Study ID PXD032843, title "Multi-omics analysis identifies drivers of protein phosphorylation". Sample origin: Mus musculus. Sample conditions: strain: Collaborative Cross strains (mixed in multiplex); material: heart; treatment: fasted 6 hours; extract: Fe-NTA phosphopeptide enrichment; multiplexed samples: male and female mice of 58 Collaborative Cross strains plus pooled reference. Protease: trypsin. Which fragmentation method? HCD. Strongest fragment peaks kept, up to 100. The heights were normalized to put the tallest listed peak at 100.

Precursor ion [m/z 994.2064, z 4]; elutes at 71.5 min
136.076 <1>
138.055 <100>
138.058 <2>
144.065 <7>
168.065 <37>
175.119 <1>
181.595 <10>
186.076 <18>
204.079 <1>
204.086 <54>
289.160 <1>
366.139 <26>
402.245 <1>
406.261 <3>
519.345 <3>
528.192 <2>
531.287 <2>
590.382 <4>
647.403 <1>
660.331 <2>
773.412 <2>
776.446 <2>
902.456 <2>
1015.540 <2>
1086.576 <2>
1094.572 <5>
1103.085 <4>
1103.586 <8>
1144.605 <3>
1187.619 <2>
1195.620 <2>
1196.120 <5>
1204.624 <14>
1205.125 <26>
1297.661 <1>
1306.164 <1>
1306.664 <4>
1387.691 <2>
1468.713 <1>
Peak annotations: {"HexNAc fragment oxonium": 138.055, "HexNAc fragment oxonium": 144.065, "HexNAc-2H2O oxonium": 168.065, "y1": 175.119, "HexNAc-H2O oxonium": 186.076, "HexNAc oxonium": 204.086, "y2": 289.160, "HexHexNAc oxonium": 366.139, "y3": 402.245, "b1": 406.261, "b2": 519.345, "Hex2HexNAc oxonium": 528.192, "y4": 531.287, "b3": 590.382, "b4": 647.403, "y5": 660.331, "y6": 773.412, "b5": 776.446, "y7": 902.456, "y8": 1015.540, "y9": 1086.576, "Y0^2+": 1103.085, "Y0^2+ iso1": 1103.586, "y10": 1187.619, "Y1^2+": 1204.624, "Y1^2+ iso1": 1205.125, "y11-18": 1297.661, "Y2^2+": 1306.164, "Y2^2+ iso1": 1306.664}
Best hit: [TMTpro]-TLAGENQTALEIEELNR plus an N-glycan near 1769 Da; its composition is open
Est. probability: 90%
Next best: none in contention